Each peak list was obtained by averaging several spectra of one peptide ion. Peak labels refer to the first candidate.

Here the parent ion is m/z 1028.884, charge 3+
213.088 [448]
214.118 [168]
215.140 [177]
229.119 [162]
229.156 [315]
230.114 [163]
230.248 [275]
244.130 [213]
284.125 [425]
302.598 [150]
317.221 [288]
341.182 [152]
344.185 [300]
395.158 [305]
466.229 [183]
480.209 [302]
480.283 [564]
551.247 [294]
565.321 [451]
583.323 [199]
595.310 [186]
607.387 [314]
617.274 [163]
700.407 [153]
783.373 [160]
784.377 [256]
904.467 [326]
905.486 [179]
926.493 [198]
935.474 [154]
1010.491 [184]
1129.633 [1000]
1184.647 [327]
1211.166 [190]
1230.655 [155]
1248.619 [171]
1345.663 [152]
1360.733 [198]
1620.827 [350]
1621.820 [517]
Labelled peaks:
229.156 y2-17
317.221 y3
480.209 b5
551.247 b6
1211.166 y22^2+
1360.733 y25^2+
Ranking:
1) Q[Gln->pyro-Glu]GVPDAIQAEVFLHLTESLAQSVTHIAVK [60%]

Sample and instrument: Sample from Escherichia coli. The spectra were recorded with HCD fragmentation.